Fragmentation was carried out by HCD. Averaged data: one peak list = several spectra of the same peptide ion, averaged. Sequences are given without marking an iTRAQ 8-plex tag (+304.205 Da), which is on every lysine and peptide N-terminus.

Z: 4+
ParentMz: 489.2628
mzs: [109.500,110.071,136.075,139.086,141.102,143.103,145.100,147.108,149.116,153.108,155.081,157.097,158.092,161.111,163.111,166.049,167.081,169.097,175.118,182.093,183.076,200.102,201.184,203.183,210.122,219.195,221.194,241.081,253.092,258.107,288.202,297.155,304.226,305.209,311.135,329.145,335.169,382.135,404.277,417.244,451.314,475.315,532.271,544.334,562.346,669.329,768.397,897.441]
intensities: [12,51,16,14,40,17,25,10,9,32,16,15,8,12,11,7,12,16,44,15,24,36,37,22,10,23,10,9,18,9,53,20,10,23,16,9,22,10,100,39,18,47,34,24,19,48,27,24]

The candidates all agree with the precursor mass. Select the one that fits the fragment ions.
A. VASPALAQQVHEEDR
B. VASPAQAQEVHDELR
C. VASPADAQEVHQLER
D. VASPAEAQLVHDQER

Candidate B: VASPAQAQEVHDELR. Matches (b and y ions) = 5 for A, 11 for B, 5 for C and 4 for D.

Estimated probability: 0.99
Matched peaks:
b1 404.277
y2 288.202
H immonium 110.071
y5 669.329
b2 475.315
y1 175.118
PA-CO internal 141.102
y3 417.244
AQ internal 200.102
y4 532.271
y6 768.397
b3-H2O 544.334
y7 897.441
whole tag 305.209
y5²⁺ 335.169
PAQ internal 297.155
b3 562.346
HD internal 253.092
AQE-H2O internal 311.135
PA internal 169.097
HDE internal 382.135
QE internal 258.107
AQE internal 329.145
y1-NH3 158.092